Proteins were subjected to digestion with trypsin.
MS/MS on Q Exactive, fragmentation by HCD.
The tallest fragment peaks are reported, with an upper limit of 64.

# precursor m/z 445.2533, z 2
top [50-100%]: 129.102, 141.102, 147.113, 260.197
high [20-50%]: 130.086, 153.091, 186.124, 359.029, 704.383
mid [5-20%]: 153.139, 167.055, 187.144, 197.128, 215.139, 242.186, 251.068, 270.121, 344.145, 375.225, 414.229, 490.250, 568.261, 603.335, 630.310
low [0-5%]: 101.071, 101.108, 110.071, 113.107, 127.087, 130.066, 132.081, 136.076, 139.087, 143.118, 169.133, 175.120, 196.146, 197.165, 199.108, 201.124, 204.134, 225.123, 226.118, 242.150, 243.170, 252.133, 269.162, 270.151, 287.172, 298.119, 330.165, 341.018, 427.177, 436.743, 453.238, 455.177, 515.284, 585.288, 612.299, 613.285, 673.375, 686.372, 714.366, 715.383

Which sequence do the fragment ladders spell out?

Precursor m/z 445.2533, charge 2+, neutral mass 888.492 Da.

y-ion series, C-terminus onward, starting at 19.018 (water plus a proton):
y1 147.113: +128.095 = K
y2 260.197: +113.084 = L/I
y3 375.225: +115.028 = D
y4 490.250: +115.025 = D
y5 603.335: +113.085 = L/I
y6 704.383: +101.048 = T
Beyond the last y ion, up to the whole peptide (MH+): 185.12 = K with the terminal +57.02

b ions: N-terminus first, starting mass one proton (1.007):
b1 186.124: +185.117 = K with the terminal +57.02
b2 287.172: +101.048 = T
b4 515.284: +228.112 = a gap that could be D + L/I, or E + V, or M + P
b5 630.310: +115.026 = D
Remainder from the last b ion to MH+ minus water: 241.18 = a gap that could be K + L/I

The match is (+57.02)-KTIDDLK (calculated mass 888.492 Da). Note that the steps do not separate L from I.

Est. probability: 90%
Fragment matches: 147.113 -> y1, 260.197 -> y2, 129.102 -> y1-H2O, 130.086 -> y1-NH3, 704.383 -> y6, 186.124 -> b1, 187.144 -> int(TI-CO), 630.310 -> b5, 603.335 -> y5, 215.139 -> int(TI), 242.186 -> y2-H2O, 344.145 -> int(IDD), 375.225 -> y3, 490.250 -> y4, 197.128 -> int(TI-H2O), 287.172 -> b2, 101.108 -> immonium K, 612.299 -> b5-H2O, 436.743 -> precursor-NH3²⁺, 515.284 -> b4, 613.285 -> b5-NH3, 686.372 -> y6-H2O, 269.162 -> b2-H2O, 330.165 -> int(TID), 243.170 -> y2-NH3